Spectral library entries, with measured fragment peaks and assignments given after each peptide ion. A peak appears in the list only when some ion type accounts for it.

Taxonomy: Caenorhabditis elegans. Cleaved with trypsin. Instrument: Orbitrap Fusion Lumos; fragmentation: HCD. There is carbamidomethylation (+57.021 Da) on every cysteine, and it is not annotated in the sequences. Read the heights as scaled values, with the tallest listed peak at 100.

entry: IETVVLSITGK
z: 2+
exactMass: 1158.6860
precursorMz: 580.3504
mz: [129.103, 130.087, 147.114, 173.129, 185.166, 187.108, 201.124, 204.136, 213.161, 215.140, 243.135, 300.194, 305.184, 326.173, 344.183, 418.268, 425.242, 450.780, 505.302, 571.350, 618.387, 717.456, 816.523, 917.572, 1028.599]
intensity: [30, 15, 22, 21, 16, 12, 16, 14, 18, 75, 68, 10, 33, 30, 18, 17, 13, 16, 40, 9, 56, 92, 32, 100, 23]
ion: ["y1-H2O", "y1-NH3", "y1", "int. TV-CO", "int. VL-CO", "y2-NH3", "int. TV", "y2", "int. VL", "a2", "b2", "int. TVV", "y3", "b3-H2O", "b3", "y4", "b4-H2O", "y9-NH3++", "y5", "prec-H2O++", "y6", "y7", "y8", "y9", "y10-H2O"]
Estimated confidence: confident